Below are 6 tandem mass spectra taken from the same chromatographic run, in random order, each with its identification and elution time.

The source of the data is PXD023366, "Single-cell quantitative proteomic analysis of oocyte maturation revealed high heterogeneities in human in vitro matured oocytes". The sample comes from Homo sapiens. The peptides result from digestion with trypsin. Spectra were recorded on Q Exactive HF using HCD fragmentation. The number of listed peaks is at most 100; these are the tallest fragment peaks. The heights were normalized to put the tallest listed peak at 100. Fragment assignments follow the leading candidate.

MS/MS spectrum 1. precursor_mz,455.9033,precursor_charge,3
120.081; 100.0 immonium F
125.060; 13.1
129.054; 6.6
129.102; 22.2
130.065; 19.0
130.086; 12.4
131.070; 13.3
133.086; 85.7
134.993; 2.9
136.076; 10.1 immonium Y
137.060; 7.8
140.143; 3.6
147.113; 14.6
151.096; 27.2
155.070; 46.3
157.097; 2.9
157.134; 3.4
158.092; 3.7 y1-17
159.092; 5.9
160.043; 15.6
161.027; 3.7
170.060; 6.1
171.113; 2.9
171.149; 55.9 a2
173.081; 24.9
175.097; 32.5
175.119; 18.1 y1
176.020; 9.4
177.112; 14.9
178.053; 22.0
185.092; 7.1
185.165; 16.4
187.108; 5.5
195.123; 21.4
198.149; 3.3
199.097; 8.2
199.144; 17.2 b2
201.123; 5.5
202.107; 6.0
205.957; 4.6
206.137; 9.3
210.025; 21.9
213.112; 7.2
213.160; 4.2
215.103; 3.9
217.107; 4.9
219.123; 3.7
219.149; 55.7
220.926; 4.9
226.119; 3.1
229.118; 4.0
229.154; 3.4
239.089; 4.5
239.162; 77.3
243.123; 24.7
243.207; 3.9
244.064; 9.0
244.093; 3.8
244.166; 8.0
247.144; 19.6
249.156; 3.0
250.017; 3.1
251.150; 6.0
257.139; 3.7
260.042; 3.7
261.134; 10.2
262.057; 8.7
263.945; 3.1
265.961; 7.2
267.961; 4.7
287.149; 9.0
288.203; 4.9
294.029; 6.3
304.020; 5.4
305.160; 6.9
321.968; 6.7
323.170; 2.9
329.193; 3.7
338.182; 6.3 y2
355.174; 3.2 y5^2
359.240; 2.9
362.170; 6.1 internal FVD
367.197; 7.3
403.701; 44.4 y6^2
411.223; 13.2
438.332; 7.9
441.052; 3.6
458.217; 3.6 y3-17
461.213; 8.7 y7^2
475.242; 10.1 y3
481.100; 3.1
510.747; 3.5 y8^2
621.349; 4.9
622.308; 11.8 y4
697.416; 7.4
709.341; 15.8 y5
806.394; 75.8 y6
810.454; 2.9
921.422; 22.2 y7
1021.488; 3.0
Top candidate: VVFVDPSFHYR
Certainty: 0.99
Runners-up: none in contention
Retention time: 36.6 min

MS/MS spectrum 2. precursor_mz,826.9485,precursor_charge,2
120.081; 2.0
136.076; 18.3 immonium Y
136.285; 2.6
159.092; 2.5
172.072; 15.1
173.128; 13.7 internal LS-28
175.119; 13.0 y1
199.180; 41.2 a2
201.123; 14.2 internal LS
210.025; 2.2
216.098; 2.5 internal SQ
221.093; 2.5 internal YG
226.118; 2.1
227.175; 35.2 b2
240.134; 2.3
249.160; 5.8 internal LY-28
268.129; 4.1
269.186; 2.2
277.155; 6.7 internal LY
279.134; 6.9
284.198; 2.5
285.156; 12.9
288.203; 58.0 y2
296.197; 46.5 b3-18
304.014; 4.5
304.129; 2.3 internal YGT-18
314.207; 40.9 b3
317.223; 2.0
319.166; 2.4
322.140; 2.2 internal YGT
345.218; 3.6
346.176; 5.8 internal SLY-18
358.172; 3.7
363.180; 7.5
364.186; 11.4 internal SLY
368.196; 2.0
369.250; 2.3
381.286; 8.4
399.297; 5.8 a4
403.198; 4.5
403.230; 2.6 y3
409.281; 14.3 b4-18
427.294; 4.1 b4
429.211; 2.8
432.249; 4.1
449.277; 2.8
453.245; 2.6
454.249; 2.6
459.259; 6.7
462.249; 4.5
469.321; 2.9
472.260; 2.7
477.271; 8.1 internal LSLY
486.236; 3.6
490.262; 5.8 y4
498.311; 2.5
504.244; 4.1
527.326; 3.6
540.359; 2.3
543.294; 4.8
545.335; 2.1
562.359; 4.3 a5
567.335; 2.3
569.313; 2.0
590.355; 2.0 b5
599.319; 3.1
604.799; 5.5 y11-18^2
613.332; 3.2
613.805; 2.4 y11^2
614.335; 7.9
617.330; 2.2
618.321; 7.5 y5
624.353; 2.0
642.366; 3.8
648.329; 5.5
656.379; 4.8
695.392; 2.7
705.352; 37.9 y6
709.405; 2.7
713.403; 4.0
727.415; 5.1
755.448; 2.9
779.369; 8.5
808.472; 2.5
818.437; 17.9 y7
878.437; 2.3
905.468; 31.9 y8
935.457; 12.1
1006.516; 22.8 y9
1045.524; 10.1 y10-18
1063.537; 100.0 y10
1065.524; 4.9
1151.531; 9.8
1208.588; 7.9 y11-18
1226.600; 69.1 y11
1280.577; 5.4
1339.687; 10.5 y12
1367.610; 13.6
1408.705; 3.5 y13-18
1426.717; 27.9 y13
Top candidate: LLSLYGTSLSQSDIR
Certainty: 0.99
Runners-up: none in contention
Retention time: 51.9 min

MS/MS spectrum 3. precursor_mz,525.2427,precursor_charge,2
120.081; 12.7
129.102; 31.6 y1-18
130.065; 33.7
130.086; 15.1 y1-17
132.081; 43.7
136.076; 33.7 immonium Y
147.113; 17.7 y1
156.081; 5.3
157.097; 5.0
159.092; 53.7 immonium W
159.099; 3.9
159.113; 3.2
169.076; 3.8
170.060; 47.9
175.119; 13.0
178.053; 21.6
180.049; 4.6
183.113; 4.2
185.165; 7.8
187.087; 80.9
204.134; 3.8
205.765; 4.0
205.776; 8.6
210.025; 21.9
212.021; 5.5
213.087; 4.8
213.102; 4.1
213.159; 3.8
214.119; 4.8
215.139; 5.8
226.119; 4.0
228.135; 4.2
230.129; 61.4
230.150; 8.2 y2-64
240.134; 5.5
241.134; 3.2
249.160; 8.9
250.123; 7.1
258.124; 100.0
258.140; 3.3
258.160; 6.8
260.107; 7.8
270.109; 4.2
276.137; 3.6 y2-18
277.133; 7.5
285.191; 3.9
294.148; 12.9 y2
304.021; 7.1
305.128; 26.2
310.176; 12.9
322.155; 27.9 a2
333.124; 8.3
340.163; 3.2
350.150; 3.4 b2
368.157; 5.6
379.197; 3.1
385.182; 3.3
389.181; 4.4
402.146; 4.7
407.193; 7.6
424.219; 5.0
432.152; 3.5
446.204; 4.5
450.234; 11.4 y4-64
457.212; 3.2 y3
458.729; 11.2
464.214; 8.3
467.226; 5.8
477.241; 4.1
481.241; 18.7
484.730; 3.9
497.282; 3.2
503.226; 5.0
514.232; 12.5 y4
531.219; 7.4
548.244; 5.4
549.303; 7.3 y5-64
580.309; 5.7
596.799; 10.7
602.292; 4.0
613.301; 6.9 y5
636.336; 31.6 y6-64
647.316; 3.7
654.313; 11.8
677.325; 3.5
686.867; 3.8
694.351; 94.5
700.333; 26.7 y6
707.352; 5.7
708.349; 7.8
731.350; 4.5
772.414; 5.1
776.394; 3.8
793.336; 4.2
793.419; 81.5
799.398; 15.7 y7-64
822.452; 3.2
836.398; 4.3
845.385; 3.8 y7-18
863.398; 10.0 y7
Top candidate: WYSVGYM[+15.9949]K
Certainty: 0.99
Runners-up: none in contention
Retention time: 21.1 min

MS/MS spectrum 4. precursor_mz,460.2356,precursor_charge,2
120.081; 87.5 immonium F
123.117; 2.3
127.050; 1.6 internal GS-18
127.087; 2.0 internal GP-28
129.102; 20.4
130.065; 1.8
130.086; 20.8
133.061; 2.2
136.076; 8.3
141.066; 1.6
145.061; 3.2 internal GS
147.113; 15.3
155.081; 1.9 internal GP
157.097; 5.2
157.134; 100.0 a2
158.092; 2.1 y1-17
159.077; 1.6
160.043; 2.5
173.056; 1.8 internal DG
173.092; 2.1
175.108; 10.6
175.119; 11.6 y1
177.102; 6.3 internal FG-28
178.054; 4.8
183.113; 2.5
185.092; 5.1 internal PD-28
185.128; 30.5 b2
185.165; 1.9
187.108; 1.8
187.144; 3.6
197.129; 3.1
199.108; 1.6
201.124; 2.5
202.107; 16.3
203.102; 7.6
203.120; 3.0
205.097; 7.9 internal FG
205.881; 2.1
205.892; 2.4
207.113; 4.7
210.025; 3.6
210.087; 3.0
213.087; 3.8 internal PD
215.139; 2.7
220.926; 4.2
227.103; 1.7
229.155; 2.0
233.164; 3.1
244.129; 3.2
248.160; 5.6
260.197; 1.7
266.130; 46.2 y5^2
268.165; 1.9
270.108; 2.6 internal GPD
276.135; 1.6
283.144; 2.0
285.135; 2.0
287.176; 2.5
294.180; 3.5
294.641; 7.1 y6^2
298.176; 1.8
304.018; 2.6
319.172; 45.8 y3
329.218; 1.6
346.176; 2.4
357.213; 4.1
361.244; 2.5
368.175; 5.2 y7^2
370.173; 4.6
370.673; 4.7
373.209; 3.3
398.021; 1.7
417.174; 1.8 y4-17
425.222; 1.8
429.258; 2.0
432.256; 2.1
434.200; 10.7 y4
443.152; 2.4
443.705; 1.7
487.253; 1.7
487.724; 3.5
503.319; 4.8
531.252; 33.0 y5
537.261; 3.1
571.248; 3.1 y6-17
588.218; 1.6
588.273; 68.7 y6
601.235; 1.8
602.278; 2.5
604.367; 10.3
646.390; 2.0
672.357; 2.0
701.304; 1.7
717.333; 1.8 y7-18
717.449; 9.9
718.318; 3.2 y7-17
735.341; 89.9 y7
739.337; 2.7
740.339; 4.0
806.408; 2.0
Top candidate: AIFGPDGSR
Certainty: 0.99
Runners-up: none in contention
Retention time: 15.4 min

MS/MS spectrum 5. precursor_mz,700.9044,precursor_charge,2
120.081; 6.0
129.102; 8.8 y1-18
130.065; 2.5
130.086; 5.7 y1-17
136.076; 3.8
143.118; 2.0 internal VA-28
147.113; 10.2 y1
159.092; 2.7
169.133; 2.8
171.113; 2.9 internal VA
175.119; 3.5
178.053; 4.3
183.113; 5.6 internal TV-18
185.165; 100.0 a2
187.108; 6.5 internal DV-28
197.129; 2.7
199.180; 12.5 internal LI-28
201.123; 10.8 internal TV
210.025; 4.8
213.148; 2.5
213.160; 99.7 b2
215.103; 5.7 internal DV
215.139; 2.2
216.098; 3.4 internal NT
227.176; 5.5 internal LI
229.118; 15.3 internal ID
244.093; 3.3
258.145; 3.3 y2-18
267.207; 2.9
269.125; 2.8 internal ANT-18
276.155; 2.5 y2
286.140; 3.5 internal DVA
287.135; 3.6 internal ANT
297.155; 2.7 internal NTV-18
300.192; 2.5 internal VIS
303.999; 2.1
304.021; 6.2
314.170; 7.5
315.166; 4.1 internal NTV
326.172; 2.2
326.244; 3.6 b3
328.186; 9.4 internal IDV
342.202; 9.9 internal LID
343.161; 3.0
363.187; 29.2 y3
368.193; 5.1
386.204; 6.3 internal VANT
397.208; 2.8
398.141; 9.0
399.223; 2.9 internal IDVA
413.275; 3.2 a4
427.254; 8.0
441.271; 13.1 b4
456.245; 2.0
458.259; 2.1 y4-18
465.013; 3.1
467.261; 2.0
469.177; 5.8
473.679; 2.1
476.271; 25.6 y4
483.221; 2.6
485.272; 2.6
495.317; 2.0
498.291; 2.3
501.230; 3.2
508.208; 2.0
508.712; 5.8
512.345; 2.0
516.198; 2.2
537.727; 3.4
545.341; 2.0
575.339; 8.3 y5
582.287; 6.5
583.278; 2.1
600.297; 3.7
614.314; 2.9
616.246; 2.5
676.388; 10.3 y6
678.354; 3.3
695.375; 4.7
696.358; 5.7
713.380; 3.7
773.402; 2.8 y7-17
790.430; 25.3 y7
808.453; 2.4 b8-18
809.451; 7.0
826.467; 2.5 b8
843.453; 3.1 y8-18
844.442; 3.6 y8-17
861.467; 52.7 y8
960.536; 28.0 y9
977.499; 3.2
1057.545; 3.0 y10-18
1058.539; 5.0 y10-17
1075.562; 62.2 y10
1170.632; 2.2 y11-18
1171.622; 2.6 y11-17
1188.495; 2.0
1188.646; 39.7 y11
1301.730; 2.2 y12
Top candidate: VLIDVANTVISEK
Certainty: 0.99
Runners-up: none in contention
Retention time: 51.4 min

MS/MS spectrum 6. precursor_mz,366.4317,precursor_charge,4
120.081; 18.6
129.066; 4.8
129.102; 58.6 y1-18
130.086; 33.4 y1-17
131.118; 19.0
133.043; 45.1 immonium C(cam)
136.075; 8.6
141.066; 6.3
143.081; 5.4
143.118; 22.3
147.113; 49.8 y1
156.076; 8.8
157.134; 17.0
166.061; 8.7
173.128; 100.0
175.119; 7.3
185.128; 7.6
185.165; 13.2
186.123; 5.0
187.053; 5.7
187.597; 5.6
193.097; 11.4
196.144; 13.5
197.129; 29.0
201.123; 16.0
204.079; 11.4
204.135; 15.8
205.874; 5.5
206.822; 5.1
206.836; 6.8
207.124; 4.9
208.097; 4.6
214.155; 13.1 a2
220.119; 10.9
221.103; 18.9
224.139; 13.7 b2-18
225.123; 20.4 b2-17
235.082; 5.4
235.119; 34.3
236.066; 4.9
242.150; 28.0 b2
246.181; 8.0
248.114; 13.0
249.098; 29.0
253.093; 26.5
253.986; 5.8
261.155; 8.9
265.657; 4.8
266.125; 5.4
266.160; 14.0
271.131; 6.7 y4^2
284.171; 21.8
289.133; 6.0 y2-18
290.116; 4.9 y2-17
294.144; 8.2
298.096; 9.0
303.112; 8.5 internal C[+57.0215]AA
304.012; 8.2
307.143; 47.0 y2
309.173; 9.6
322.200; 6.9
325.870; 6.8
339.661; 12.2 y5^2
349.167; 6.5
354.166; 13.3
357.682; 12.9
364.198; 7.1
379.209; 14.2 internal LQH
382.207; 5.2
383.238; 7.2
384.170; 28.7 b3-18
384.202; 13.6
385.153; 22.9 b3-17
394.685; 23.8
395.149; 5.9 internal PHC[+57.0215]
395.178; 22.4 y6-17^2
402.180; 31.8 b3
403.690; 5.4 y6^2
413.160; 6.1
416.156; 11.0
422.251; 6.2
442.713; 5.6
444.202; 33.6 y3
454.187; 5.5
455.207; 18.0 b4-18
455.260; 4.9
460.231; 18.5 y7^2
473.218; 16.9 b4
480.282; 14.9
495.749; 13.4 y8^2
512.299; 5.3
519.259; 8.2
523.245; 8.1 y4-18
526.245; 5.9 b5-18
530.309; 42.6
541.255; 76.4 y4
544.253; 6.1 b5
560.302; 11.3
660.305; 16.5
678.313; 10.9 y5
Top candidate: QLC[+57.0215]AALQHPHC[+57.0215]K
Certainty: 0.99
Runners-up: none in contention
Retention time: 8.8 min